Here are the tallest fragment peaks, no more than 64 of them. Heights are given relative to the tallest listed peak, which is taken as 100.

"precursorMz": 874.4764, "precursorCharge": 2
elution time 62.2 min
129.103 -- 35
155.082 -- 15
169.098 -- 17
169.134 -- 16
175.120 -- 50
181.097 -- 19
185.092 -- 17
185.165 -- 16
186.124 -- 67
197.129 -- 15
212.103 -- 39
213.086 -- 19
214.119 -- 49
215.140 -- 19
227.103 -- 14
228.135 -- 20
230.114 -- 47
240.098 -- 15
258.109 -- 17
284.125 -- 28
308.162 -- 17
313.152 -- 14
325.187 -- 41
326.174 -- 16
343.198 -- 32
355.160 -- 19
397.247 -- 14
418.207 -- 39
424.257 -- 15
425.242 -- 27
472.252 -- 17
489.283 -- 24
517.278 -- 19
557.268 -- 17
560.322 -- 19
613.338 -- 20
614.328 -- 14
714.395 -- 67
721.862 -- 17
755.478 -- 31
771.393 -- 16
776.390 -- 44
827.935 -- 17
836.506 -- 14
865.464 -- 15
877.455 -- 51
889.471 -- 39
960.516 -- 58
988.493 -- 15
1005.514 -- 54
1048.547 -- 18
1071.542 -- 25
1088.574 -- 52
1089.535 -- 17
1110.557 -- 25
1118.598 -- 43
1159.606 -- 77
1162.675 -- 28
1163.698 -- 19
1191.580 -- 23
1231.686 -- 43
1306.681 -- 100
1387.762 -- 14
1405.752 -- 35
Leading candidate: QTLVFAQALSEATAAAR
Confidence in the match: confident
Competing matches: none in contention
Modified residues: none
Chemical formula: C76H126N22O25
Explained intensity: 50%
Bond coverage: 11 of 16
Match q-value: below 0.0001
Observed mass: 1746.938 Da
Ion assignments: 175.120 y1; 197.129 int TL-H2O; 212.103 b2-H2O; 213.086 b2-NH3; 214.119 int AAA; 215.140 int TL; 230.114 b2; 325.187 b3-H2O; 326.174 b3-NH3; 343.198 b3; 418.207 int FAQA; 424.257 b4-H2O; 425.242 b4-NH3; 472.252 y5-NH3; 489.283 y5; 560.322 y6; 771.393 b7-NH3; 776.390 y8; 865.464 prec-H2O++; 889.471 y9; 960.516 y10; 1071.542 y11-NH3; 1088.574 y11; 1159.606 y12; 1306.681 y13; 1405.752 y14

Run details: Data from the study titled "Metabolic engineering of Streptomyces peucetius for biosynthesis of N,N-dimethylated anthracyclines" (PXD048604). The analysed material came from Streptomyces peucetius subsp. caesius. Proteolysis: trypsin. Data were collected with HCD fragmentation on Q Exactive HF.